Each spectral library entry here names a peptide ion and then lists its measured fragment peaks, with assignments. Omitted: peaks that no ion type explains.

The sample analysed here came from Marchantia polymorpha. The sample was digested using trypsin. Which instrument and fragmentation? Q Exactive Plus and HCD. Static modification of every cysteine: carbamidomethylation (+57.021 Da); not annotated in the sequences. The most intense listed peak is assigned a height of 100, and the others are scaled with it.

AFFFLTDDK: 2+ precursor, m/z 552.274
120.081	100	imm F
129.102	5	y_1-H2O
130.086	3	y_1-NH3
147.113	6	y_1
191.117	58	a_2
215.138	2	int. LT
219.113	27	b_2
233.164	2	int. FL-CO
261.159	3	int. FL
262.139	13	y_2
267.148	18	int. FF-CO
295.143	12	int. FF
332.107	2	int. TDD
359.156	1	y_3-H2O
366.180	7	b_3
377.165	8	y_3
408.227	2	int. FFL
445.194	1	int. LTDD
478.212	17	y_4
573.283	3	y_5-H2O
591.296	23	y_5
720.348	1	y_6-H2O
738.364	28	y_6
867.421	2	y_7-H2O
885.431	34	y_7
Confidence: confident

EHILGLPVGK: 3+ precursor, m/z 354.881
102.055	3	a_1
110.071	13	imm H
129.102	23	y_1-H2O
130.086	8	y_1-NH3
147.112	16	y_1
169.133	41	int. PV-CO
186.123	13	y_2-H2O
187.107	3	y_2-NH3
197.128	17	int. PV
200.631	100	y_4²⁺
204.134	87	y_2
223.155	3	int. HI-CO
249.097	28	b_2-H2O
251.149	7	int. HI
254.149	9	int. PVG
267.108	62	b_2
303.202	39	y_3
362.182	9	b_3-H2O
380.192	24	b_3
382.243	4	y_4-H2O
400.254	69	y_4
465.280	2	a_4
475.265	5	b_4-H2O
493.275	4	b_4
522.301	11	a_5
532.286	8	b_5-H2O
550.296	51	b_5
635.389	4	a_6
663.380	8	b_6
Confidence: confident

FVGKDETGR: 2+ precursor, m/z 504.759
102.055	4	imm E
112.087	9	imm R-NH3
120.081	56	imm F
129.102	45	int. VG-CO
157.096	4	int. VG
158.092	6	y_1-NH3
159.076	3	int. TG
175.119	26	y_1
186.123	22	int. GK
219.149	78	a_2
232.139	5	y_2
247.144	14	b_2
333.187	5	y_3
353.179	10	y_6²⁺
373.179	3	y_7-NH3²⁺
381.690	45	y_7²⁺
431.224	25	y_8²⁺
462.232	15	y_4
577.257	46	y_5
705.351	8	y_6
745.347	4	y_7-NH3
762.373	100	y_7
861.439	5	y_8
Confidence: confident

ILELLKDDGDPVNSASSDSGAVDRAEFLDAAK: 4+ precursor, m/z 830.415
120.081	15	imm F
129.102	24	y_1-H2O
147.113	17	y_1
169.133	22	int. PV-CO
197.128	11	int. PV
199.180	52	a_2
202.082	17	int. NS
218.150	13	y_2
227.175	47	b_2
243.133	10	int. LE
289.186	21	y_3
311.172	14	int. PVN
356.217	27	b_3
404.214	8	y_4
469.301	16	b_4
556.797	10	b_10²⁺
605.321	16	b_11²⁺
725.368	32	y_14²⁺
736.356	13	y_22³⁺
782.881	14	y_15²⁺
826.393	26	y_16²⁺
869.915	83	y_17²⁺
905.435	42	y_18²⁺
948.949	46	y_19²⁺
988.477	9	y_29³⁺
996.970	14	y_20-H2O²⁺
997.456	26	y_20-NH3²⁺
1005.970	100	y_20²⁺
1031.490	11	y_30³⁺
1055.510	10	y_21²⁺
1094.569	12	b_10-H2O
1112.580	77	b_10
1308.704	15	b_12
Confidence: confident